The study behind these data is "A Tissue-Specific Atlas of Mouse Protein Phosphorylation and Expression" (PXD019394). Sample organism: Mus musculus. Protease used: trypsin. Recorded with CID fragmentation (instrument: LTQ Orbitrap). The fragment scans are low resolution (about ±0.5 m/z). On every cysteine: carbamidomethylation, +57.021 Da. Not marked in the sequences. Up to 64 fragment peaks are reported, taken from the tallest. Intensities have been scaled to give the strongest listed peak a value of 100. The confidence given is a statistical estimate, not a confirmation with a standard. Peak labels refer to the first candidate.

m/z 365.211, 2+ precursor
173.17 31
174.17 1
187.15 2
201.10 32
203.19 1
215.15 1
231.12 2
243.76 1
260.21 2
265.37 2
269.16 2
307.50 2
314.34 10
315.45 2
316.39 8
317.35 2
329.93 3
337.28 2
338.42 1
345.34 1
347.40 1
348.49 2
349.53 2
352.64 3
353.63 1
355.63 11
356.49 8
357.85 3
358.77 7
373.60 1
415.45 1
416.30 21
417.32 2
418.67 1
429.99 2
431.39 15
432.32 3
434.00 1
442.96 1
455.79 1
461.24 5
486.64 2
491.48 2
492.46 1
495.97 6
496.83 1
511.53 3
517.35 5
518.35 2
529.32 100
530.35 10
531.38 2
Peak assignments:
m/z 416.30: y4
m/z 529.32: y5
m/z 265.37: y5(2+)
m/z 201.10: b2
m/z 314.34: b3
m/z 173.17: a2
m/z 417.32: y4 M+1
m/z 530.35: y5 M+1
Candidate: LSLGDPK
Estimated confidence: more likely than not, 70%
Alternative assignments: nothing close